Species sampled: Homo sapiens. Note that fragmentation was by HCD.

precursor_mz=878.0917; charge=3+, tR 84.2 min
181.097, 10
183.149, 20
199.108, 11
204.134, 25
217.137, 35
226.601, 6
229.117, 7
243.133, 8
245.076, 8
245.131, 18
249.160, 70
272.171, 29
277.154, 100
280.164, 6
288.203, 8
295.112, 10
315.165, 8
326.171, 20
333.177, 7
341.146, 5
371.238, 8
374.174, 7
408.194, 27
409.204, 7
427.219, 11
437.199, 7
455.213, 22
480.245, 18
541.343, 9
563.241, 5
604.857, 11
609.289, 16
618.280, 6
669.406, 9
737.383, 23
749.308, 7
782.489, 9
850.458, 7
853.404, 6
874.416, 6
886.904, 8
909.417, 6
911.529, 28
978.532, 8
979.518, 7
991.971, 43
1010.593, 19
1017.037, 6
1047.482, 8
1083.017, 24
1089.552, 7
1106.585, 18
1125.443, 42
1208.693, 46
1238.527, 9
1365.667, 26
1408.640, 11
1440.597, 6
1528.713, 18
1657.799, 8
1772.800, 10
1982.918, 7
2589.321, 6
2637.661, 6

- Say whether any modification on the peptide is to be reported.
  Modified: yes (carbamidomethylation on C11).

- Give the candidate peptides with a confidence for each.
  IYMIEPIDEYC[Carbamidomethyl]VQQLKEFEGK
Probability: 99%
Other possibilities: none found

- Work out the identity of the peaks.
  y2 at 204.134; y3 at 333.177; y4 at 480.245; y5 at 609.289; y6 at 737.383; y7 at 850.458; y8 at 978.532; y9 at 1106.585; y11 at 1365.667; y13 at 1657.799; y14 at 1772.800; y14²⁺ at 886.904; y16 at 1982.918; y16²⁺ at 991.971; b2 at 277.154; b3 at 408.194; y3-H2O at 315.165; y9-NH3 at 1089.552; y17-H2O²⁺ at 1047.482; a2 at 249.160; internal-MI-CO at 217.137; internal-ID at 229.117; internal-IE at 243.133; internal-DE at 245.076; internal-MI at 245.131; internal-YM at 295.112; internal-PID at 326.171; internal-MIE at 374.174; internal-EPID at 455.213; internal-PIDEY at 618.280

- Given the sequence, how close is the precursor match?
  m/z calculated: 878.0940. Resulting error: -2.6 ppm.

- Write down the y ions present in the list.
  y2, y3, y4, y5, y6, y7, y8, y9, y11, y13, y14 and y16.

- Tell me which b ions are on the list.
  b2 and b3.

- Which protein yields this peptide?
  Heat shock protein HSP 90-alpha (HSP90AA1, P07900), residues 519 to 539.